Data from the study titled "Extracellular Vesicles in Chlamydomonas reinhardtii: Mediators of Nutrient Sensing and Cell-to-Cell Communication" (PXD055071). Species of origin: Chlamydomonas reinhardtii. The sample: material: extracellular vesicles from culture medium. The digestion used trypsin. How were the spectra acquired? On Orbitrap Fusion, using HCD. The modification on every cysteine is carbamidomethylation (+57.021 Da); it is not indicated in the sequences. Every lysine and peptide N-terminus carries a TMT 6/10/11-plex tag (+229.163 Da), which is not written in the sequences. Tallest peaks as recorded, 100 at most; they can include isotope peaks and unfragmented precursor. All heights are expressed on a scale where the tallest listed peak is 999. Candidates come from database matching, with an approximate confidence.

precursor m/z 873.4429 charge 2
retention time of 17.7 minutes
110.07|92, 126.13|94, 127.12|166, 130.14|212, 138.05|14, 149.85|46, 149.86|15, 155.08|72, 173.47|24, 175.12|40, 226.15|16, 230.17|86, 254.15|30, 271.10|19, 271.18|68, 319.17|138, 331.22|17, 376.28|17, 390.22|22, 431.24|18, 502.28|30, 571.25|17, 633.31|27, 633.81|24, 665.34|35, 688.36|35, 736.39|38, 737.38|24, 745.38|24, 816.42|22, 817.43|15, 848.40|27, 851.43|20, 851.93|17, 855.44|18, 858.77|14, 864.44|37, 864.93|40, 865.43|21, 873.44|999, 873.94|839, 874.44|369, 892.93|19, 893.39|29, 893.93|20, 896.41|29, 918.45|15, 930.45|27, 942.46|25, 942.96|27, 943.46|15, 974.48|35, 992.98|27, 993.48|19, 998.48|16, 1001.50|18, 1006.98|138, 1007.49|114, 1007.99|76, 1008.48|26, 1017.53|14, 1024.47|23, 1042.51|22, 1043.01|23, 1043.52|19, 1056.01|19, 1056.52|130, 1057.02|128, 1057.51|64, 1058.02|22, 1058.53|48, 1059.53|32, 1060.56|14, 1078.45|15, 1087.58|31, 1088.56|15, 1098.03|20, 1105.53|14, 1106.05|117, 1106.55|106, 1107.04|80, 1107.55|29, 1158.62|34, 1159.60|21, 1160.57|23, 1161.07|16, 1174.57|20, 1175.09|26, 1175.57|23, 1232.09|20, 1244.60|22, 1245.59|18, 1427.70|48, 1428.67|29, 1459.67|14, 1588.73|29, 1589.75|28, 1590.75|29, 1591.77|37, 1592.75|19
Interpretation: GGSAWGAGTLAGPDGSR (prob. 0.99)
Formula: C71[13C]4H117N22[15N]O25; Calculated mass: 1744.8696 Da; Mass error: +1.0 ppm; Share of listed intensity explained: 57%; Source protein: NAD(P)H dehydrogenase (quinone) (CHLRE_10g456100v5, Q19VH5); Protein positions: 159-175; Protein's organism: Chlamydomonas reinhardtii; Observed mass: 1744.871 Da
Fragment matches: 175.12 y1, 319.17 y3, 930.45 y10, 1001.50 y11, 1244.60 y13, 1459.67 y16, 431.24 b3, 502.28 b4, 688.36 b5, 745.38 b6, 816.42 b7, 974.48 b9, 1087.58 b10, 1158.62 b11, 1427.70 b14, 571.25 y6-NH3, 855.44 b8-H2O, 864.44 p-H2O(2+), 864.93 p-NH3(2+), 873.44 p(2+), 230.17 intact tag, 126.13 reporter ion, 127.12 reporter ion, 130.14 reporter ion, 865.43 p-NH3(2+) M+1, 873.94 p(2+) M+1, 874.44 p(2+) M+2, 1245.59 y13 M+1